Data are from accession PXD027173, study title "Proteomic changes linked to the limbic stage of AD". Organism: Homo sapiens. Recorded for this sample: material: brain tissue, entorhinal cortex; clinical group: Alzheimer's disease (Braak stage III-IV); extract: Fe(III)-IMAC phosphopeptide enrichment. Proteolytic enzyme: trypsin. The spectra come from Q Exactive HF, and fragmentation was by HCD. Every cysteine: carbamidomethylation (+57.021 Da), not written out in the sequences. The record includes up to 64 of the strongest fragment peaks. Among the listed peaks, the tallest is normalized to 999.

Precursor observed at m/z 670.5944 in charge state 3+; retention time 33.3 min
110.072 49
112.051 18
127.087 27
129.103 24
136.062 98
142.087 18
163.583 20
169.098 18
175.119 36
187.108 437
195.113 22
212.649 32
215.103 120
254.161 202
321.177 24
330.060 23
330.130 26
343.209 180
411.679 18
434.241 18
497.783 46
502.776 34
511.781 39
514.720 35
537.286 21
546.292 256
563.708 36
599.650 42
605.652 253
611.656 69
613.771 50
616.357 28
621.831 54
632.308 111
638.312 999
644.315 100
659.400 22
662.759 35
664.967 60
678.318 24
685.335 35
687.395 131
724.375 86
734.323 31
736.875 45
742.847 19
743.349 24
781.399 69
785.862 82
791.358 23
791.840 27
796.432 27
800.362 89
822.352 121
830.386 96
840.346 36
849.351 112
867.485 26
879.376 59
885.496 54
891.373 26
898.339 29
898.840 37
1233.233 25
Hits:
1. DVDDGSGS(ph)PHS(ph)PHQLSSK (favoured, 65%)
2. DVDDGS(ph)GSPHS(ph)PHQLSSK (outside chance, 10%)
3. DVDDGS(ph)GS(ph)PHSPHQLSSK (outside chance, 10%)
Organism: Homo sapiens
Peak labels (top candidate): 110.072 -> imm(H) | 129.103 -> y1-H2O | 187.108 -> a2 | 215.103 -> b2 | 321.177 -> y3 | 330.130 -> b3 | 734.323 -> y14-H3PO4²⁺ | 791.840 -> y15-H3PO4²⁺ | 796.432 -> y7 | 849.351 -> y16-H3PO4²⁺ | 898.339 -> y16²⁺ | 898.840 -> y16²⁺ 13C